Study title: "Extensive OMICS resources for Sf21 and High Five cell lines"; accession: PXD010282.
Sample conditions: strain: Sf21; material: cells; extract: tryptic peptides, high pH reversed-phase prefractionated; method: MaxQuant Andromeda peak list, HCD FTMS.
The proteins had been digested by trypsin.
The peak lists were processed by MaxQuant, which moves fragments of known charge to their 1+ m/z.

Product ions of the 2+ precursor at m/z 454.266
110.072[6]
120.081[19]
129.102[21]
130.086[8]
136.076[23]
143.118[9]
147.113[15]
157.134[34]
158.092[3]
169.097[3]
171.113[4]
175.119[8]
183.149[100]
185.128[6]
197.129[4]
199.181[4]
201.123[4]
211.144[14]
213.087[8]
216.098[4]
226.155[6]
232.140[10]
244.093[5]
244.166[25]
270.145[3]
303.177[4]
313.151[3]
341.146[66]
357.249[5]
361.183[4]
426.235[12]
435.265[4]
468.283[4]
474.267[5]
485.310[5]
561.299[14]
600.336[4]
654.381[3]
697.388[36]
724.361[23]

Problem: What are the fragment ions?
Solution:
y1-H2O	129.102
y1-NH3	130.086
y1	147.113
a2	183.149
b2	211.144
y2-H2O	226.155
y2	244.166
int(PDQ)	341.146
y3	357.249
y4-NH3	468.283
y4	485.310
y5	600.336
y6	697.388

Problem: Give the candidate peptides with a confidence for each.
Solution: PIPDQLPK
Confidence: very high, 99%

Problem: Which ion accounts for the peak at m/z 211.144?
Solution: m/z 211.144 corresponds to b2, i.e. the first 2 residues (PI), charge 1+.

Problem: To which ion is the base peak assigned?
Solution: Ion a2 is the peak at m/z 183.149: the first 2 residues (PI), charge 1+, minus CO.

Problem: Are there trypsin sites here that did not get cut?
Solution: No, none.